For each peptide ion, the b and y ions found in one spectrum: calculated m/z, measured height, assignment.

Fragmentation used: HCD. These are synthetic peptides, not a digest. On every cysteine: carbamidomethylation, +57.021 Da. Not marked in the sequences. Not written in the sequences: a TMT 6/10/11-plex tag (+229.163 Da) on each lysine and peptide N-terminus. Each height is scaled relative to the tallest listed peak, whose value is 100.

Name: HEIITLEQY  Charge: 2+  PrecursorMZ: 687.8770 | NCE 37
182.081 <17> = y(1)
310.140 <5> = y(2)
361.724 <11> = b(4)(2+)
367.229 <21> = b(1)
412.247 <13> = b(5)(2+)
468.789 <2> = b(6)(2+)
496.272 <78> = b(2)
533.311 <1> = b(7)(2+)
609.356 <100> = b(3)
722.440 <53> = b(4)
823.488 <39> = b(5)
936.572 <10> = b(6)
1065.614 <12> = b(7)

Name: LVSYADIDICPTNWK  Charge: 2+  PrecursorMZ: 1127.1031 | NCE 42
343.254 <100> = b(1)
376.276 <44> = y(1)
442.323 <61> = b(2)
529.355 <41> = b(3)
562.355 <30> = y(2)
676.398 <15> = y(3)
692.418 <17> = b(4)
763.455 <15> = b(5)
777.446 <6> = y(4)
874.498 <28> = y(5)
878.482 <58> = b(6)
991.566 <7> = b(7)
1034.529 <7> = y(6)
1106.593 <35> = b(8)
1147.613 <5> = y(7)

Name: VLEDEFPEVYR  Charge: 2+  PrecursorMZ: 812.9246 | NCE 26
175.119 <40> = y(1)
329.239 <76> = b(1)
338.182 <8> = y(2)
437.251 <42> = y(3)
442.323 <31> = b(2)
571.365 <30> = b(3)
663.346 <23> = y(5)
686.392 <100> = b(4)
810.414 <52> = y(6)
815.435 <51> = b(5)
939.457 <95> = y(7)
962.503 <59> = b(6)
1054.484 <32> = y(8)
1059.556 <3> = b(7)
1183.527 <35> = y(9)
1188.599 <42> = b(8)
1287.667 <19> = b(9)
1296.611 <76> = y(10)
1450.730 <20> = b(10)

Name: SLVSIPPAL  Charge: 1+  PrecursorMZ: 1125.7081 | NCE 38
203.139 <2> = y(2)
300.192 <18> = y(3)
317.202 <18> = b(1)
397.245 <34> = y(4)
430.286 <33> = b(2)
529.355 <47> = b(3)
616.387 <100> = b(4)
729.471 <9> = b(5)

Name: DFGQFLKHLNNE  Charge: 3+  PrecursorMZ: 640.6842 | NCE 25
262.103 <7> = y(2)
345.197 <5> = b(1)
376.146 <12> = y(3)
489.230 <12> = y(4)
492.266 <9> = b(2)
548.819 <7> = y(7)(2+)
622.353 <14> = y(8)(2+)
626.289 <33> = y(5)
647.882 <100> = b(7)(2+)
677.346 <14> = b(4)
716.411 <63> = b(8)(2+)
772.953 <44> = b(9)(2+)
788.428 <7> = y(11)(2+)
824.414 <12> = b(5)
829.975 <7> = b(10)(2+)
937.498 <2> = b(6)
983.547 <9> = y(6)
1096.631 <2> = y(7)

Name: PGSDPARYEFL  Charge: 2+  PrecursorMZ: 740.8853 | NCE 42
132.102 <3> = y(1)
279.170 <8> = y(2)
384.244 <6> = b(2)
455.751 <5> = b(7)(2+)
471.276 <6> = b(3)
571.276 <1> = y(4)
586.303 <100> = b(4)
601.804 <4> = b(9)(2+)
683.356 <2> = b(5)
727.377 <3> = y(5)
754.393 <6> = b(6)
895.467 <97> = y(7)
1154.548 <1> = y(10)

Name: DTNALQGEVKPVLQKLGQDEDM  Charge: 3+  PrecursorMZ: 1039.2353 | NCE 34
150.058 <2> = y(1)
265.085 <3> = y(2)
345.197 <49> = b(1)
446.245 <15> = b(2)
560.288 <32> = b(3)
631.325 <54> = b(4)
744.409 <52> = b(5)
757.933 <100> = b(10)(2+)
806.459 <6> = b(11)(2+)
807.319 <2> = y(7)
855.993 <23> = b(12)(2+)
872.468 <27> = b(6)
912.535 <13> = b(13)(2+)
929.489 <11> = b(7)
976.565 <11> = b(14)(2+)
980.053 <12> = y(13)(2+)
1029.587 <8> = y(14)(2+)
1058.532 <37> = b(8)
1122.619 <6> = y(16)(2+)
1155.193 <3> = b(15)(2+)
1157.600 <19> = b(9)
1164.577 <14> = y(8)
1186.648 <5> = y(17)(2+)
1211.735 <3> = b(16)(2+)
1243.190 <3> = y(18)(2+)
1292.635 <7> = y(9)
1386.254 <4> = y(21)(2+)
1405.719 <12> = y(10)
1514.858 <6> = b(10)
1601.841 <28> = y(12)